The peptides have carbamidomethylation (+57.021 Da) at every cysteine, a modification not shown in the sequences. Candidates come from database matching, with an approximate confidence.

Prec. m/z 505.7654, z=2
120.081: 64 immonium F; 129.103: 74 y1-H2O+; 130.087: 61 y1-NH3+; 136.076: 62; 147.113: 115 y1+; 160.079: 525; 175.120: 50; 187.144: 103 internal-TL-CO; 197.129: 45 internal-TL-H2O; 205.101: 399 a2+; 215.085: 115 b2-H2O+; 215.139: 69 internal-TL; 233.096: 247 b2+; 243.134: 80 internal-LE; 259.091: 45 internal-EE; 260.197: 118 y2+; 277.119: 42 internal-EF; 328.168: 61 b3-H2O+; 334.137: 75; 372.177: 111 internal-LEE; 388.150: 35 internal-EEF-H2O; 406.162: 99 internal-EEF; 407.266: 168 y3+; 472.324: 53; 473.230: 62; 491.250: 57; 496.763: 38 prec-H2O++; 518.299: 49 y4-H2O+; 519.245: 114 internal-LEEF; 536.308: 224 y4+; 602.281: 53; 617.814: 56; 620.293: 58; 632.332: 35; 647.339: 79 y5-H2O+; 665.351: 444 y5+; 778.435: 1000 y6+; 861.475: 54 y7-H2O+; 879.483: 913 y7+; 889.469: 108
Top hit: MTLEEFLK (confidence 99%)
Modifications: none; Molecular formula: C46H75N9O14S; Precursor error: +0.8 ppm; Share of listed intensity explained: 81%; Bonds covered: 7 of 7; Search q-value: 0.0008; Neutral mass: 1009.516 Da

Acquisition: The sample derives from Moorella thermoacetica ATCC 39073. The sample: strain: ATCC 39073. enzyme=trypsin. Mass spectrometer Orbitrap Fusion Lumos, fragmentation HCD.